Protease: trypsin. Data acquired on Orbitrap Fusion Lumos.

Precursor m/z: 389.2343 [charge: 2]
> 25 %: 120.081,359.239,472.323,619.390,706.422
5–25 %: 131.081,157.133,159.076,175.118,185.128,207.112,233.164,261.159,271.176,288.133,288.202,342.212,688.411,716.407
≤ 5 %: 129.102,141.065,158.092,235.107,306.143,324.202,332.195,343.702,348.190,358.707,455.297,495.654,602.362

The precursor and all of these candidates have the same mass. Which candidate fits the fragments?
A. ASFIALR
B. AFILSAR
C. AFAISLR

ASFIALR, choice A. Per candidate, the matched b and y ions number 8 for A, 3 for B and 3 for C.

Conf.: 0.99
Peaks accounted for:
| m/z | ion |
|---|---|
| 120.081 | F immonium |
| 131.081 | a2 |
| 141.065 | b2-H2O |
| 157.133 | IA-CO internal |
| 158.092 | y1-NH3 |
| 159.076 | b2 |
| 175.118 | y1 |
| 185.128 | IA internal |
| 207.112 | SF-CO internal |
| 233.164 | FI-CO internal |
| 235.107 | SF internal |
| 261.159 | FI internal |
| 271.176 | y2-NH3 |
| 288.133 | b3-H2O |
| 288.202 | y2 |
| 306.143 | b3 |
| 332.195 | FIA internal |
| 342.212 | y3-NH3 |
| 348.190 | SFI internal |
| 359.239 | y3 |
| 455.297 | y4-NH3 |
| 472.323 | y4 |
| 602.362 | y5-NH3 |
| 619.390 | y5 |
| 688.411 | y6-H2O |
| 706.422 | y6 |